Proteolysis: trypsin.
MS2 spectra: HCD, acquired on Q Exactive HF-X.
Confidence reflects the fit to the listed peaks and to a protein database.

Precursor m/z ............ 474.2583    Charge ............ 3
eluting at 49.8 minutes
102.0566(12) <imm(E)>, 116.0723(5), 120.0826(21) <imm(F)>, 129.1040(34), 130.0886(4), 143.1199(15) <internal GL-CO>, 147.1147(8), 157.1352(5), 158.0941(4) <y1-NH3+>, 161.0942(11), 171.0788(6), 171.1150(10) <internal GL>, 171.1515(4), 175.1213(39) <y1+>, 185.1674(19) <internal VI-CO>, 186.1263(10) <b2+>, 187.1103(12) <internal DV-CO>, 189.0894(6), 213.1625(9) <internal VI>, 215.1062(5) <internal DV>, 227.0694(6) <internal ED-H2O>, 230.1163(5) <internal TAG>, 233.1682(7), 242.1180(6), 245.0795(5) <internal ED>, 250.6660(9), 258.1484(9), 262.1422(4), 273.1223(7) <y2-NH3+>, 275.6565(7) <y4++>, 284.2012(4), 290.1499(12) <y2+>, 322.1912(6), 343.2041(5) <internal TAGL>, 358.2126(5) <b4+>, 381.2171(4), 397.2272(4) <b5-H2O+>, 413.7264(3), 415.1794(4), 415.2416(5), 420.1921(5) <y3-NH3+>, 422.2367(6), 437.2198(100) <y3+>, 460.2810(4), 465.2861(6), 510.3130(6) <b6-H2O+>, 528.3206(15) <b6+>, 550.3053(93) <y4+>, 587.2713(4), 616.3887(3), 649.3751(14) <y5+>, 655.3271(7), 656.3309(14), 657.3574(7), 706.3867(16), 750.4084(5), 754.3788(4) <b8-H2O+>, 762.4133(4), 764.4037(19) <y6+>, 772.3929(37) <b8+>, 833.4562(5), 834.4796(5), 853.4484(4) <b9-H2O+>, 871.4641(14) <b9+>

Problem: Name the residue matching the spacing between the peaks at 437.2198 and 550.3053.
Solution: The peaks are 113.0855 apart, matching leucine or isoleucine (L/I) with residue mass 113.0841.

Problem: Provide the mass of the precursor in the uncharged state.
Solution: 1419.753 Da, the result of (m/z minus 1.00728) times 3.

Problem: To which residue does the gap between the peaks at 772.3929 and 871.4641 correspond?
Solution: gap=99.0712; residue=valine (V); residue mass=99.0684

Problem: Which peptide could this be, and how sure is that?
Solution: GKTAGLEDVIFDR [98%]

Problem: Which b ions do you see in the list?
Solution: b2, b4, b6, b8 and b9.

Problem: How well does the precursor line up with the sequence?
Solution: Error +12.1 ppm vs. calculated m/z 474.2525.

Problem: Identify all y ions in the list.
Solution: y1, y2, y3, y4, y5 and y6.

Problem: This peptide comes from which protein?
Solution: Large ribosomal subunit protein uL18 (rplR, A0A9Q3SXW7, Leuconostoc gasicomitatum), residues 82 to 94.